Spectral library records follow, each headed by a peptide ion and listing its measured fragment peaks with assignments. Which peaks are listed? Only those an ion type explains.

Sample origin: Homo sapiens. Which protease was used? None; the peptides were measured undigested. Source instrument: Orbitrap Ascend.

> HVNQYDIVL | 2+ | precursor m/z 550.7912
[110.071, 52] [immonium H];
[132.102, 54] [y1];
[136.076, 93] [immonium Y];
[231.170, 132] [y2];
[237.135, 32] [b2];
[279.097, 43] [internal-YD];
[370.652, 32] [b6-NH3(2+)];
[379.166, 63] [b6(2+)];
[479.238, 135] [b4];
[521.200, 39] [internal-NQYD];
[642.302, 78] [b5];
[739.318, 37] [b6-H2O];
[757.327, 958] [b6];
[842.416, 136] [a7];
[853.388, 80] [b7-NH3];
[870.411, 1000] [b7];
[941.483, 31] [a8];
[969.479, 180] [b8]
P(correct): 99%

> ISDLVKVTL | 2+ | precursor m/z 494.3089
[132.102, 146] [y1];
[173.129, 508] [a2];
[201.123, 379] [b2];
[215.140, 119] [y2-H2O];
[228.171, 145] [internal-VK];
[233.150, 205] [y2];
[298.140, 158] [b3-H2O];
[316.151, 371] [b3];
[415.219, 257] [internal-SDLV];
[460.314, 530] [y4];
[559.382, 327] [y5];
[656.399, 162] [b6];
[672.466, 220] [y6];
[755.471, 165] [b7];
[787.492, 595] [y7];
[856.517, 127] [b8];
[874.529, 1000] [y8]
P(correct): 99%

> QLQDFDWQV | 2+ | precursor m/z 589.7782
[120.081, 478] [immonium F];
[159.092, 1000] [immonium W];
[214.156, 114] [a2];
[228.134, 320] [y2-H2O];
[229.118, 282] [y2-NH3];
[242.150, 138] [b2];
[246.146, 120] [y2];
[274.119, 109] [internal-DW-CO];
[302.114, 84] [internal-DW];
[315.146, 122] [internal-WQ];
[352.197, 98] [b3-H2O];
[353.182, 205] [b3-NH3];
[370.209, 92] [b3];
[467.223, 92] [b4-H2O];
[468.210, 350] [b4-NH3];
[506.189, 176] [internal-QDFD];
[632.305, 111] [b5];
[729.320, 567] [b6-H2O];
[747.333, 559] [b6]
P(correct): 99%

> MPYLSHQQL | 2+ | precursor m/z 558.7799
[110.071, 62] [immonium H];
[132.102, 50] [y1];
[136.076, 160] [immonium Y];
[201.106, 82] [a2];
[225.099, 44] [internal-SH];
[233.129, 165] [internal-PY-CO];
[242.151, 83] [y2-H2O];
[243.135, 67] [y2-NH3];
[261.124, 80] [internal-PY];
[353.157, 55] [internal-SHQ];
[370.209, 79] [y3-H2O];
[374.208, 50] [internal-PYL];
[392.165, 113] [b3];
[525.280, 63] [y4];
[550.268, 49] [precursor-NH3(2+)];
[598.297, 51] [internal-PYLSH];
[612.310, 199] [y5];
[725.395, 202] [y6];
[888.456, 413] [y7];
[985.514, 1000] [y8]
P(correct): 99%

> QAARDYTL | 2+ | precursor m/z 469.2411
[132.102, 312] [y1];
[136.076, 327] [immonium Y];
[172.108, 88] [a2];
[182.093, 86] [b2-H2O];
[233.150, 292] [y2];
[344.165, 140] [b6-H2O(2+)];
[410.214, 142] [b4-NH3];
[524.257, 668] [b5-H2O];
[525.242, 914] [b5-NH3];
[542.269, 83] [b5];
[667.342, 92] [y5];
[688.305, 1000] [b6-NH3];
[705.332, 174] [b6];
[738.379, 608] [y6];
[778.384, 83] [a7];
[788.369, 650] [b7-H2O];
[789.355, 927] [b7-NH3];
[806.379, 827] [b7];
[809.418, 346] [y7]
P(correct): 99%